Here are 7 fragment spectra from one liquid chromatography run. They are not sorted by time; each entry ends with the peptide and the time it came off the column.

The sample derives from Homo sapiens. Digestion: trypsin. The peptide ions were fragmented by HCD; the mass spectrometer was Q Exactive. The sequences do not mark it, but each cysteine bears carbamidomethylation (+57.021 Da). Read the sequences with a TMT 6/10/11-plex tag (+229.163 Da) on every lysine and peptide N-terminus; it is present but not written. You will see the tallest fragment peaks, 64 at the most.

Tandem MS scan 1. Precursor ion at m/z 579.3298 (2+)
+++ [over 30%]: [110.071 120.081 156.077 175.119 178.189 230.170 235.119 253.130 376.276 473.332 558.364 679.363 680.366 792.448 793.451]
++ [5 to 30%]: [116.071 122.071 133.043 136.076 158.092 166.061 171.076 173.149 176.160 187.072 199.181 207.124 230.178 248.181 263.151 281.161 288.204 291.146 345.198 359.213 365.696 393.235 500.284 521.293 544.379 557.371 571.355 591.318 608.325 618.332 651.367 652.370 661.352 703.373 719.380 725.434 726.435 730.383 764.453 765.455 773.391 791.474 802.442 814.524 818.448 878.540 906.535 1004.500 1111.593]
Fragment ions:
immonium H	110.071
immonium Y	136.076
y1	156.077
whole tag	230.170
y2-H2O	235.119
y2	253.130
b1	393.235
b2	521.293
b3	608.325
a4	651.367
b4-H2O	661.352
b4	679.363
a5	764.453
b5	792.448
Peptide call: YQSALLPH
Estimated probability: 0.99
Alternatives: -
Elution time: 67.5 minutes

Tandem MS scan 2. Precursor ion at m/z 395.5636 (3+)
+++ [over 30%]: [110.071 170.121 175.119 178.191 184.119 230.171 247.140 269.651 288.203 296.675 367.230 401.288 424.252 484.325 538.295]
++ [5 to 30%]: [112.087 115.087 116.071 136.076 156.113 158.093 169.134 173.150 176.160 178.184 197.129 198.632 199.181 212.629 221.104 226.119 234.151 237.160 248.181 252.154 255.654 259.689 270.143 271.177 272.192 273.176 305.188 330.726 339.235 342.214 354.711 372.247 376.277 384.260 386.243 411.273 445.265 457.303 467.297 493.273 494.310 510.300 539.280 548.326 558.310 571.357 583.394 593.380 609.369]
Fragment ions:
immonium H	110.071
immonium R-NH3	112.087
y1-NH3	158.093
y1	175.119
b1^2	184.119
b2^2	212.629
whole tag	230.171
b3^2	269.651
y2-NH3	271.177
y2	288.203
a1	339.235
b1	367.230
y3-NH3	384.260
y3	401.288
b2	424.252
y4-CH4SO	484.325
a3	510.300
b3	538.295
y4	548.326
y5-CH4SO	583.394
Peptide call: HGNVM(ox)LLR
Estimated probability: 0.99
Alternatives: -
Elution time: 45.4 minutes

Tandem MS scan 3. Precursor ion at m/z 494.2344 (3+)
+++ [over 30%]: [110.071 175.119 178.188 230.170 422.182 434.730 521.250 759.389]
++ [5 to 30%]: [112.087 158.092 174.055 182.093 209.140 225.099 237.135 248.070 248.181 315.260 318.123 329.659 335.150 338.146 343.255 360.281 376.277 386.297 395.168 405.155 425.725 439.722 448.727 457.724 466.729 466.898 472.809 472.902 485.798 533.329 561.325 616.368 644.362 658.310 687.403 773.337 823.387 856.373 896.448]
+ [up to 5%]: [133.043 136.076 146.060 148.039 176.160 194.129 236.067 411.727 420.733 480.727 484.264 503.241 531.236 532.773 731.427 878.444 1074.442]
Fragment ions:
immonium H	110.071
immonium R-NH3	112.087
immonium C(cam)	133.043
y1-NH3	158.092
y1	175.119
int HV-CO	209.140
whole tag	230.170
int HV	237.135
int SC	248.070
a1	315.260
y2-NH3	318.123
y5^2	329.659
y2	335.150
b1	343.255
y3-NH3	405.155
y3	422.182
parent-CH4SO^3	472.902
b5^2	480.727
y4-H2O	503.241
y4	521.250
a2	533.329
b2	561.325
b3-CH4SO	644.362
y5	658.310
b4-CH4SO	759.389
y6	773.337
b4	823.387
y7-CH4SO	856.373
b5-CH4SO	896.448
y8-CH4SO	1074.442
Peptide call: IW(diox)M(ox)DHVSCR
Estimated probability: 0.90
Alternatives: -
Elution time: 48.4 minutes

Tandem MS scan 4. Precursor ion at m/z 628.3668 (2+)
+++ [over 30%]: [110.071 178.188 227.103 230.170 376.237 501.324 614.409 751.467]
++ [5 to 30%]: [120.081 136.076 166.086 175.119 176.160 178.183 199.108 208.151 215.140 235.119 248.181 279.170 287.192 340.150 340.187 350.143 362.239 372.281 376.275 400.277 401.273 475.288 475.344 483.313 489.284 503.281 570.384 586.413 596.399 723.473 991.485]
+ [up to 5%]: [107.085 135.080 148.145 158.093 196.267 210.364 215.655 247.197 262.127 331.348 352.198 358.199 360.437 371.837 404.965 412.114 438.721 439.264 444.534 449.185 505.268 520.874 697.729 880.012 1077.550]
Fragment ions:
immonium H	110.071
immonium F	120.081
y1	166.086
int PE-CO	199.108
int IT	215.140
int PE	227.103
whole tag	230.170
int HP	235.119
y2	279.170
b1	287.192
int PEL	340.187
int TLH	352.198
a2	372.281
b5^2	376.237
b2	400.277
b3-H2O	483.313
b7^2	489.284
b3	501.324
y4	505.268
a4	586.413
b4-H2O	596.399
b4	614.409
a5	723.473
b5	751.467
Peptide call: GITLHPELF
Estimated probability: 0.99
Alternatives: -
Elution time: 96.9 minutes

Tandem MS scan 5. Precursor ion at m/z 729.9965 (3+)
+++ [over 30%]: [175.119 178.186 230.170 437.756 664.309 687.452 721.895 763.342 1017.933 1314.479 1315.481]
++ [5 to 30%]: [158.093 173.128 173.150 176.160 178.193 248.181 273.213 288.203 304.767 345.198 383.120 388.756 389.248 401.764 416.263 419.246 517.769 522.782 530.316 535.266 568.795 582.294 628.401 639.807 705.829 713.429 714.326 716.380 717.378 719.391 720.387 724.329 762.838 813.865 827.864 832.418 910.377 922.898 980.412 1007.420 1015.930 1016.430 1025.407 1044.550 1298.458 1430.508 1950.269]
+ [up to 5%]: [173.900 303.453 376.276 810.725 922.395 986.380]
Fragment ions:
y1-NH3	158.093
y1	175.119
whole tag	230.170
y2	288.203
b1	345.198
b4^2	437.756
b5^2	517.769
int GKN(deam)	530.316
y4	535.266
b6^2	582.294
b7^2	639.807
y5	664.309
b9^2	762.838
y7	910.377
y13^2	922.395
y8	1025.407
y10	1314.479
y10 13C	1315.481
Peptide call: DGKN(deam)CEDMDECSIR
Estimated probability: 0.98
Alternatives: -
Elution time: 44.6 minutes

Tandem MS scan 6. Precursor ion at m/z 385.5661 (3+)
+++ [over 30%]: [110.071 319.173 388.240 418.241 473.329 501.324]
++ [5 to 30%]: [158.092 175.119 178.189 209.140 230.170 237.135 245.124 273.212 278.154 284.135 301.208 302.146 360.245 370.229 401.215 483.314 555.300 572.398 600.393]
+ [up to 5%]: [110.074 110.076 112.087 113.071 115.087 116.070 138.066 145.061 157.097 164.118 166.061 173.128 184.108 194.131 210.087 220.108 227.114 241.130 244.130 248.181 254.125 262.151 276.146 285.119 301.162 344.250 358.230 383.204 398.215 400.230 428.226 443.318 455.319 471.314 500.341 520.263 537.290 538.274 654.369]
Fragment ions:
immonium H	110.071
immonium R-NH3	112.087
int GS	145.061
int VG	157.097
y1-NH3	158.092
y1	175.119
int VH-CO	209.140
whole tag	230.170
int VH	237.135
int VGS	244.130
y2-NH3	245.124
y2	262.151
a1	273.212
y5^2	278.154
y3-H2O	301.162
b1	301.208
y3-NH3	302.146
y3	319.173
a2	360.245
b2-H2O	370.229
b2	388.240
y4-H2O	400.230
y4-NH3	401.215
y4	418.241
a3	473.329
b3-H2O	483.314
b3	501.324
y5-H2O	537.290
y5-NH3	538.274
y5	555.300
a4	572.398
b4	600.393
y6	654.369
Peptide call: ASLVHVGSR
Estimated probability: 0.99
Alternatives: -
Elution time: 44.8 minutes

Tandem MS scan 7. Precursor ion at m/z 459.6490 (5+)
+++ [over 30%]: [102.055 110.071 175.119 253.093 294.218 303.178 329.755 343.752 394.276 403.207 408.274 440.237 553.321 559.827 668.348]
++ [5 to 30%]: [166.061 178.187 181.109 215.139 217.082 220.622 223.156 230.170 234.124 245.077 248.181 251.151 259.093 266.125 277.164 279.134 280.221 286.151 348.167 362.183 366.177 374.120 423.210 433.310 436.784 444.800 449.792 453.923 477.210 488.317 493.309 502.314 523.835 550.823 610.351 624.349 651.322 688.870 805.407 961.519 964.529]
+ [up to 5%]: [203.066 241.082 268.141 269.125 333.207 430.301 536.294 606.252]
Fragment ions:
immonium E	102.055
immonium H	110.071
y1	175.119
int SD	203.066
int DE-CO	217.082
y3^2	220.622
int IH-CO	223.156
whole tag	230.170
int EE-H2O	241.082
int DE	245.077
int IH	251.151
int HD	253.093
int EE	259.093
int HQ	266.125
y4^2	277.164
y2-NH3	286.151
b1^2	294.218
y2	303.178
b2^2	343.752
int IHD	366.177
int DEE	374.120
y6^2	403.207
b3^2	408.274
y3-NH3	423.210
y3	440.237
b4-H2O^2	449.792
b5-H2O^2	493.309
b5^2	502.314
y4-NH3	536.294
b6-H2O^2	550.823
y4	553.321
b6^2	559.827
b7^2	624.349
y5-NH3	651.322
y5	668.348
b8^2	688.870
y6	805.407
Peptide call: KVETSDEEIHDLHQR
Estimated probability: 0.99
Alternatives: -
Elution time: 41.5 minutes